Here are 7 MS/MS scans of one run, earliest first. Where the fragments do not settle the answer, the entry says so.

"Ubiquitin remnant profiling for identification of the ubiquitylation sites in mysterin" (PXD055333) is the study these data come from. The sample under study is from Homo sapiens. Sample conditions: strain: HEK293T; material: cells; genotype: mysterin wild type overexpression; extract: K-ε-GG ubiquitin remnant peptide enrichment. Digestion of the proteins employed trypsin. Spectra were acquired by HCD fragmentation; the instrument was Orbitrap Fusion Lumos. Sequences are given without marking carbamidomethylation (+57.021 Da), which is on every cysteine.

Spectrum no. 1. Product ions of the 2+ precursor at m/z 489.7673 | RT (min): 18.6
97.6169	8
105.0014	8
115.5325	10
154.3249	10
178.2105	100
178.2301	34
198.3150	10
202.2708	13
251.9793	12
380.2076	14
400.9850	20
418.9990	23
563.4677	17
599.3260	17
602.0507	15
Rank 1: K[GG]HPHFAK - low
What each peak is: b2 (380.21) | y5 (599.33)

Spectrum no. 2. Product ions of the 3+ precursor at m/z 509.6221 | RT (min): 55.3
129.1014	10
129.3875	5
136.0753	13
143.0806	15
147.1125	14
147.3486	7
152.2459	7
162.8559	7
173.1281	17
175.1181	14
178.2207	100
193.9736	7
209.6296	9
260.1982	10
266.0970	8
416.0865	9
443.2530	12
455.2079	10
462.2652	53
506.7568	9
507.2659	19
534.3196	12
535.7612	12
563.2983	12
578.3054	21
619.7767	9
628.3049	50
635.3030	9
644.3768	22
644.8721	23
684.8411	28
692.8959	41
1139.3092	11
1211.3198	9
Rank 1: AAPGYHMAK[GG]LIIK - fairly high
From protein: Glycogen phosphorylase, brain form (PYGB, P11216)
Protein positions: 610-622
What each peak is: y1-H2O (129.10) | imm Y (136.08) | b2 (143.08) | y1 (147.11) | y2 (260.20) | internal PGYH (455.21) | y11^3 (462.27) | y8^2 (534.32) | y10^2 (644.38) | y11^2 (692.90)

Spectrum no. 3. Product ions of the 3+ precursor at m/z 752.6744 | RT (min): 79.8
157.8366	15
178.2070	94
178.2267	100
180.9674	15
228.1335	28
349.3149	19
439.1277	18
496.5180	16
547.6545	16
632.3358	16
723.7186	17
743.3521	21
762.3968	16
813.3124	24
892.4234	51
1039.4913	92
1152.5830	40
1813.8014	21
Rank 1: VQDCYFYQIFMEK[GG]NEK - fairly high / VQDCYFYQIFMEKNEK[GG] - very low
The doubt is over which residue is modified.
From protein: Ubiquitin carboxyl-terminal hydrolase CYLD (CYLD, Q9NQC7)
Protein positions: 709-724
What each peak is for the leading candidate: b2 (228.13) | internal DCY (439.13) | y4 (632.34) | b6 (813.31) | y6 (892.42) | y7 (1039.49) | y8 (1152.58)

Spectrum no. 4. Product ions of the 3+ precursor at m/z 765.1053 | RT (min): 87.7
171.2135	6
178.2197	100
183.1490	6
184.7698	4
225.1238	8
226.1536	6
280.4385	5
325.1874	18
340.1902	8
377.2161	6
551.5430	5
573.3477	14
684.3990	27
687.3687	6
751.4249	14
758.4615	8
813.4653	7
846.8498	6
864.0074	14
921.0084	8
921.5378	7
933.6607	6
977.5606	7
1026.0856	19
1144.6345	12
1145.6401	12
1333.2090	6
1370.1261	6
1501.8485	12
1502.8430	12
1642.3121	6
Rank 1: K[GG]PKARPEDVVNLDLKSTLR - low
What each peak is: y18^3 (684.40) | y13^2 (751.42) | b7 (921.54) | y17^2 (977.56) | y18^2 (1026.09) | y13 (1501.85) | y13 13C (1502.84)

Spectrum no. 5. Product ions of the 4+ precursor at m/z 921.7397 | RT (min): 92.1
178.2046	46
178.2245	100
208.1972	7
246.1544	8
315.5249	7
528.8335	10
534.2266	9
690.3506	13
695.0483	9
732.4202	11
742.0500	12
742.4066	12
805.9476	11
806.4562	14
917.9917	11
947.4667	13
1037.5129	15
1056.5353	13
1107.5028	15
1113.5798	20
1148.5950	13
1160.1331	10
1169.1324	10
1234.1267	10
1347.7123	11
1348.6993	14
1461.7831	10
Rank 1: KLSQERPGVLLNQFPCENLLTVK[GG]DCLASIAR - low
What each peak is: y2 (246.15) | b13^2 (732.42) | b19^3 (742.05) | b6 (742.41) | b14^2 (805.95) | b14^2 13C (806.46) | y17^2 (1037.51) | b26^3 (1056.54) | b20-H2O^2 (1160.13) | b20^2 (1169.13) | y11 (1347.71)

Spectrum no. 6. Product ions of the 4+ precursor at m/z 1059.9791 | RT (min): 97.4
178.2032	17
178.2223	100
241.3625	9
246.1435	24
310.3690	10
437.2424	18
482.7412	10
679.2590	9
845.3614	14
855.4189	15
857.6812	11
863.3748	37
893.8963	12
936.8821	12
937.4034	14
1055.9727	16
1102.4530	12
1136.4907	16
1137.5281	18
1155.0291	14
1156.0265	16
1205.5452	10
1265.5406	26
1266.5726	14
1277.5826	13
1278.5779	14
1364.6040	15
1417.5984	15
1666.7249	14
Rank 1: ADDTFEALCIEPFSSPPELPDVM[Oxidation]K[GG]PQDSGSSANEQAVQ - low
What each peak is: y2 (246.14) | b6 (679.26) | b8-H2O (845.36) | b8 (863.37) | b10 (1136.49) | b11 (1265.54) | y23^2 (1277.58) | y25^2 (1364.60) | y14 (1417.60)

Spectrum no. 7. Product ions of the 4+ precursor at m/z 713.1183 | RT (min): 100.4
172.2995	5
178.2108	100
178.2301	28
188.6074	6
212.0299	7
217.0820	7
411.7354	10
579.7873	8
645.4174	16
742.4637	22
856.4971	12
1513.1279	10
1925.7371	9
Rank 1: ESIK[GG]DLADYASKNLEAMNPPLFLR - very low / ESIKDLADYASK[GG]NLEAMNPPLFLR - very low
The doubt is over which residue is modified.
What each peak is for the leading candidate: b2 (217.08) | y5 (645.42) | y6 (742.46) | y7 (856.50)